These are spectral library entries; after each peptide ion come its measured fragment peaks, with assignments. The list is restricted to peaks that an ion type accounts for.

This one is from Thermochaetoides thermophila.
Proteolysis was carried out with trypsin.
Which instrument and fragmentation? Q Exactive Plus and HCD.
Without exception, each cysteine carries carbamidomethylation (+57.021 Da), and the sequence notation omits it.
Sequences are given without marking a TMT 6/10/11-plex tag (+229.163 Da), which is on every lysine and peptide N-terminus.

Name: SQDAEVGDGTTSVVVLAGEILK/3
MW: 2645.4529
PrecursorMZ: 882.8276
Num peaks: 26
199.14 6 internal-VV
230.17 27 whole tag
272.12 5 internal-VGD
371.19 5 internal-LAGE
376.28 79 y1
489.36 60 y2
560.29 11 b3
602.44 27 y3
631.32 10 b4
731.49 19 y4
760.37 55 b5
788.51 100 y5
841.43 4 b6-H2O
859.44 50 b6
859.55 44 y6
916.46 14 b7
972.63 23 y7
1031.49 26 b8
1071.70 15 y8
1088.51 15 b9
1170.76 12 y9
1189.55 15 b10
1290.61 5 b11
1359.62 17 b12-H2O
1377.64 4 b12
1476.71 7 b13
Estimated probability: 0.99